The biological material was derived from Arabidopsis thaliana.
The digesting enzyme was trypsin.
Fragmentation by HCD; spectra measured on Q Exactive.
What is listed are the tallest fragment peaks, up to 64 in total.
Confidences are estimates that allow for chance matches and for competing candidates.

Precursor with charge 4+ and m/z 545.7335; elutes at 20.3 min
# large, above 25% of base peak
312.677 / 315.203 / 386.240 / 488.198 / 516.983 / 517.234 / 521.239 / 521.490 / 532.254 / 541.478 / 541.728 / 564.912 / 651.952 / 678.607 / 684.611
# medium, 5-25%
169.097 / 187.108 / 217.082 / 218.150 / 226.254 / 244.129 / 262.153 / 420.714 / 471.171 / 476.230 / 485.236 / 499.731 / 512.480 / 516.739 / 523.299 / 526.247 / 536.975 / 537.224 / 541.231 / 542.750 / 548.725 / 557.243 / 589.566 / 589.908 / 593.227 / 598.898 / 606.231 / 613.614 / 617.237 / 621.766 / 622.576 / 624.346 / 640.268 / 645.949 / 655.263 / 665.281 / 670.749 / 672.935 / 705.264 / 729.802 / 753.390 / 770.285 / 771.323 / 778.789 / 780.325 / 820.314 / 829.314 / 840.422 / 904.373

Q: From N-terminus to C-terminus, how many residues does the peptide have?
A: It contains 19 residues.

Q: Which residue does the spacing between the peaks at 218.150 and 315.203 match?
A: Measured gap 97.053 versus residue mass 97.053: a match to proline (P).

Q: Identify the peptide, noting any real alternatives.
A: KDEDVRAS[Phospho]DDESETHAPAK
Chance of being right: 99%

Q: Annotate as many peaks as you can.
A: 169.097 -> internal AP; 217.082 -> internal ES; 218.150 -> y2; 244.129 -> b2; 262.153 -> y5 2+; 312.677 -> y6 2+; 315.203 -> y3; 386.240 -> y4; 420.714 -> y8 2+; 471.171 -> b4-NH3; 476.230 -> y9-H2O 2+; 485.236 -> y9 2+; 488.198 -> b4; 499.731 -> b9-H3PO4 2+; 521.239 -> precursor-H3PO4 4+; 521.490 -> precursor-H3PO4 4+ M+1; 523.299 -> y5; 541.231 -> precursor-H2O 4+; 541.478 -> precursor-NH3 4+; 541.728 -> precursor-NH3 4+ M+1; 542.750 -> y10 2+; 557.243 -> b10-H3PO4 2+; 564.912 -> y15 3+; 598.898 -> b15 3+; 606.231 -> b10 2+; 621.766 -> b11-H3PO4 2+; 622.576 -> b16 3+; 624.346 -> y6; 665.281 -> b12-H3PO4 2+; 670.749 -> b11 2+; 678.607 -> b18 3+; 684.611 -> y18 3+; 705.264 -> b12-H2O 2+; 729.802 -> b13-H3PO4 2+; 753.390 -> y7; 778.789 -> b13 2+; 780.325 -> b14-H3PO4 2+; 820.314 -> b14-H2O 2+; 829.314 -> b14 2+; 840.422 -> y8; 904.373 -> y16 2+

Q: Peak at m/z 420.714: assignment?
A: The annotation at m/z 420.714 is y8 2+, which stands for the last 8 residues (SETHAPAK), charge 2+.